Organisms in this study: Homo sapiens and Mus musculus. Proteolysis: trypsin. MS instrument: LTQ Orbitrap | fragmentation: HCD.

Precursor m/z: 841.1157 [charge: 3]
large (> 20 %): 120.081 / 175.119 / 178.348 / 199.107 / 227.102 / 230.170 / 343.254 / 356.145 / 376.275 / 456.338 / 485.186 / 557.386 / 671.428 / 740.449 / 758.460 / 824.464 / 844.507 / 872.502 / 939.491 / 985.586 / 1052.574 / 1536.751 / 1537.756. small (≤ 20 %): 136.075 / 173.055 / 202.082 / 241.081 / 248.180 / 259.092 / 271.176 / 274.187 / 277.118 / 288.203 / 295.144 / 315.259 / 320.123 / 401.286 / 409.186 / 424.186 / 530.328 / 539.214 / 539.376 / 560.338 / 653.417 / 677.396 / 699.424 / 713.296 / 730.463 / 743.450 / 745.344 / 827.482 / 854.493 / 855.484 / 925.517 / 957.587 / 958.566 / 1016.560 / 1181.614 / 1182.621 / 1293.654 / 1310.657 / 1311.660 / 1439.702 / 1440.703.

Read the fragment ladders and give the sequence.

With a charge of 3+, the precursor at m/z 841.1157 amounts to 2520.325 Da as a neutral molecule.

y ions in order from the C-terminus, measured from water plus a proton (19.018):
y1 175.119: +156.101 = R
y2 288.203: +113.084 = L/I
y3 401.286: +113.083 = L/I
y4 530.328: +129.042 = E
y5 677.396: +147.068 = F
y6 824.464: +147.068 = F
y7 939.491: +115.027 = D
y8 1052.574: +113.083 = L/I
y9 1181.614: +129.040 = E
y10 1310.657: +129.043 = E
y11 1439.702: +129.045 = E
y12 1536.751: +97.049 = P
What is left from the last y ion to MH+: 984.58 = a gap, not read here

Stepping through the b ions from the N-terminus, beginning from a proton (1.007):
b1 343.254: +342.247 = L/I with the terminal +229.16
b2 456.338: +113.084 = L/I
b3 557.386: +101.048 = T
b4 671.428: +114.042 = N
b5 758.460: +87.032 = S
b6 872.502: +114.042 = N
b7 985.586: +113.084 = L/I

Assigned peptide [TMT6plex]-ILTNSNLPEEELDFFEILR, theoretical mass 2520.331 Da. The masses do not tell L from I, so that choice is not read from the ladders.

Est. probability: 0.99
Annotated peaks: 175.12: y_1+; 288.20: y_2+; 401.29: y_3+; 530.33: y_4+; 677.40: y_5+; 824.46: y_6+; 939.49: y_7+; 1052.57: y_8+; 1181.61: y_9+; 1310.66: y_10+; 1439.70: y_11+; 1536.75: y_12+; 343.25: b_1+; 456.34: b_2+; 557.39: b_3+; 671.43: b_4+; 758.46: b_5+; 872.50: b_6+; 985.59: b_7+; 271.18: y_2-NH3+; 539.38: b_3-H2O+; 653.42: b_4-H2O+; 740.45: b_5-H2O+; 854.49: b_6-H2O+; 315.26: a_1+; 730.46: a_5+; 844.51: a_6+; 957.59: a_7+; 199.11: PE-CO internal; 202.08: NS internal; 227.10: PE internal; 241.08: EE-H2O internal; 259.09: EE internal; 277.12: FE internal; 295.14: FF internal; 356.15: PEE internal; 424.19: FFE internal; 485.19: PEEE internal; 539.21: DFFE internal; 713.30: PEEELD internal; 120.08: imm F; 230.17: tag ion; 1182.62: y_9+ iso1; 1311.66: y_10+ iso1; 1440.70: y_11+ iso1; 1537.76: y_12+ iso1